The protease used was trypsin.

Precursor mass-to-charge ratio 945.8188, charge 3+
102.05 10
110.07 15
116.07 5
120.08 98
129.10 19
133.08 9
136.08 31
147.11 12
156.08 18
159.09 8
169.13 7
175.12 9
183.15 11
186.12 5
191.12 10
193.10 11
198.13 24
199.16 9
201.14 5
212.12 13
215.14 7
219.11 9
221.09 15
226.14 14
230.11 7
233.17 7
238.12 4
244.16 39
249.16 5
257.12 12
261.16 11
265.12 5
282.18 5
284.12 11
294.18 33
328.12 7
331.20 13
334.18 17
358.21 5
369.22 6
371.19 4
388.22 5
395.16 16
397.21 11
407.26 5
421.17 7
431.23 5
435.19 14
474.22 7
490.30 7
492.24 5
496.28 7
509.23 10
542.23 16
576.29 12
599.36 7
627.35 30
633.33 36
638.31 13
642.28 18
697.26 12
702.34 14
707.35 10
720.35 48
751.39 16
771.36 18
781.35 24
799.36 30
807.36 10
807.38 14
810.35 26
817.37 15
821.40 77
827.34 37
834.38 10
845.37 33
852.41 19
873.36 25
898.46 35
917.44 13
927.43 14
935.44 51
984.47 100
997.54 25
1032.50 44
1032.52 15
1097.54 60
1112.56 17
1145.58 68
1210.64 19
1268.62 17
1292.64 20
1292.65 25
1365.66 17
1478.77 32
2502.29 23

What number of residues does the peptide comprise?
Residues: 27.

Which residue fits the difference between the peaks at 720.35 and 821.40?
A gap of 101.05 fits threonine (T), residue mass 101.05.

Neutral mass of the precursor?
M = (m/z − 1.00728) × 3 = 2834.435 Da.

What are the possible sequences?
{"GYLPPVPVNSEDPLFLLYTSGSTGSPK": "secure"}

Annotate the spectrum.
102.05 (Imm-E); 120.08 (Imm-F); 129.10 (y_1-H2O); 136.08 (Imm-Y); 147.11 (y_1); 193.10 (a_2); 221.09 (b_2); 233.17 (internal-LF-CO); 261.16 (internal-LF); 265.12 (internal-YT); 294.18 (internal-PPV); 331.20 (y_3); 334.18 (b_3); 371.19 (y_4-NH3); 388.22 (y_4); 407.26 (internal-LPPV); 431.23 (b_4); 490.30 (internal-PPVPV); 576.29 (y_6); 599.36 (a_6); 627.35 (b_6); 633.33 (y_7); 642.28 (internal-PVNSED); 702.34 (y_8-H2O); 720.35 (y_8); 821.40 (y_9); 984.47 (y_10); 1097.54 (y_11); 1145.58 (y_22-H2O 2+); 1210.64 (y_12); 1268.62 (b_12); 1365.66 (b_13); 1478.77 (b_14); 2502.29 (y_24)
Another precursor seems to contribute: FASDVFSTNFKDPEAAIVFINDYVK, charge 3, m/z 946.47; its peaks: 219.11 (b_2); 421.17 (b_4); 751.39 (y_6); 898.46 (y_7); 997.54 (y_8)